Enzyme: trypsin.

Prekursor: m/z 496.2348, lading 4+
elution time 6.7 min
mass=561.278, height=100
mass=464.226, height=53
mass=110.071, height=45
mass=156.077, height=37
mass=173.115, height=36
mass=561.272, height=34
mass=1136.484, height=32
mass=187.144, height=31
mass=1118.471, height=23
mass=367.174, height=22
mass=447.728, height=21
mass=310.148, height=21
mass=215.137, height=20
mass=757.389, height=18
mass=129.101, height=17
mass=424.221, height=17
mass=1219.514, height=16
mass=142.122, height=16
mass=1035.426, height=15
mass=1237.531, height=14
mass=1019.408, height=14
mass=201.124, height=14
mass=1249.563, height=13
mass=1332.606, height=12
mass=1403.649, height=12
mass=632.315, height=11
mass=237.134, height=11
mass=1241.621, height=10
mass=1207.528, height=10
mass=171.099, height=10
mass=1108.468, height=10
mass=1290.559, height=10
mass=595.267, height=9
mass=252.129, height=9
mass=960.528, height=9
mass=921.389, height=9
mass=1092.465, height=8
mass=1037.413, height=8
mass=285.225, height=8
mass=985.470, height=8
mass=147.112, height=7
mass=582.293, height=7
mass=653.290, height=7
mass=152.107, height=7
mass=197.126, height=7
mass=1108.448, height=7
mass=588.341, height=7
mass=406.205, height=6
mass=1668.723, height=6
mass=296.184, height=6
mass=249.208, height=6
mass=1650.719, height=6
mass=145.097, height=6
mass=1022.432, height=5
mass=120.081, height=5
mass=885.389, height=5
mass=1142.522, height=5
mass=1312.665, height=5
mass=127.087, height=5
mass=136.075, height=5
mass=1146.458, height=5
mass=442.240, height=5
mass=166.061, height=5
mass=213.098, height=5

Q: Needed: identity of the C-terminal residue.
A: Histidine [H].

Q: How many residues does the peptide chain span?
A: Number of residues: 19.

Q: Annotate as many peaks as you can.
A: 110.071 = imm. H, 156.077 = y1, 187.144 = a2, 197.126 = b2-H2O, 201.124 = internal-TV, 213.098 = y2, 215.137 = b2, 310.148 = y3, 367.174 = y4, 464.226 = y5, 561.278 = y6, 632.315 = y7, 1249.563 = b11, 1332.606 = b12-H2O, 1403.649 = b13-H2O, 1650.719 = y16-H2O, 1668.723 = y16

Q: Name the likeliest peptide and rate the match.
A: LTVASHEEMHNTAPPGPGH
Probability: 99%

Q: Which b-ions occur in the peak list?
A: b2 and b11.

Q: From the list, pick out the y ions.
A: y1, y2, y3, y4, y5, y6, y7 and y16.

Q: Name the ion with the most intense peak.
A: At m/z 561.278: y6, corresponding to the last 6 residues (PPGPGH), charge 1+.